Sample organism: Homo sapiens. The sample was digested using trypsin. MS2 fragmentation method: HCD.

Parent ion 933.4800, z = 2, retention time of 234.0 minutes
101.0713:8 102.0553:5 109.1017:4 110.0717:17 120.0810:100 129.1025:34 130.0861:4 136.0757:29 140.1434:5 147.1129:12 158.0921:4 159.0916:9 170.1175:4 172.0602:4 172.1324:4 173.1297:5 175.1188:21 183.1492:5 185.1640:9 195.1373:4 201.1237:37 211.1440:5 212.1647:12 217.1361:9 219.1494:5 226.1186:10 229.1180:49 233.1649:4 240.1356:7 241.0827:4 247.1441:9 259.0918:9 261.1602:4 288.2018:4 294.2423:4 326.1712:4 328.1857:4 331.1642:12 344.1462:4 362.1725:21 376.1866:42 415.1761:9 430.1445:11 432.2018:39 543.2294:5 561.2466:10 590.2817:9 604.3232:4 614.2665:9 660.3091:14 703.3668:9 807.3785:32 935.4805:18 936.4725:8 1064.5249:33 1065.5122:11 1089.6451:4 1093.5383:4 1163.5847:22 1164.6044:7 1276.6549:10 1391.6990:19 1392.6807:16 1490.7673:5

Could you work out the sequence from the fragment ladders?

Given a precursor m/z of 933.4800 and a charge of 2+, the neutral mass equals 1864.945 Da.

y ladder from the C-terminus, baseline water + proton = 19.018:
y1 175.1188: +156.1010 = R
y3 432.2018: +257.0830 = possibly C(+57.02) + P, or E + Q (order not shown)
y4 561.2466: +129.0448 = E
y5 660.3091: +99.0625 = V
y6 807.3785: +147.0694 = F
y7 935.4805: +128.1020 = K
y8 1064.5249: +129.0444 = E
y9 1163.5847: +99.0598 = V
y11 1391.6990: +228.1143 = possibly D + L/I, or E + V (order not shown)
y12 1490.7673: +99.0683 = V
Taking the last y ion from MH+ leaves 375.19 = a gap (residues unknown)

From a start of one proton (1.007), the b ions read from the N-terminal end:
b2 229.1180: +228.1107 = possibly D + L/I, or E + V, or M + P (order not shown)
b3 376.1866: +147.0686 = F
b5 590.2817: +214.0951 = possibly D + V (order not shown)
b6 703.3668: +113.0851 = L/I

Across the two ladders, b 590.2817 to the complement of y 1391.6990: 115.02 = D

From these steps alone: (228.1107 Da)FVDLVEKFVE(257.0830 Da)R. Any L could be I.

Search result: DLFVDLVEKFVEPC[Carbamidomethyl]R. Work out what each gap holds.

228.1107 = DL (calculated 228.111)
257.0830 = PC[Carbamidomethyl] (calculated 257.083)
The peptide's calculated mass is 1864.939 Da.

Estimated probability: 0.99
Fragment assignments:
175.1188  y1
432.2018  y3
561.2466  y4
660.3091  y5
807.3785  y6
935.4805  y7
1064.5249  y8
1163.5847  y9
1391.6990  y11
1490.7673  y12
229.1180  b2
376.1866  b3
590.2817  b5
703.3668  b6
158.0921  y1-NH3
415.1761  y3-NH3
543.2294  y4-H2O
201.1237  a2
219.1494  int(FV-CO)
233.1649  int(LF-CO)
247.1441  int(FV)
261.1602  int(LF)
326.1712  int(VEP)
328.1857  int(VDL)
362.1725  int(FVD)
102.0553  imm E
120.0810  imm F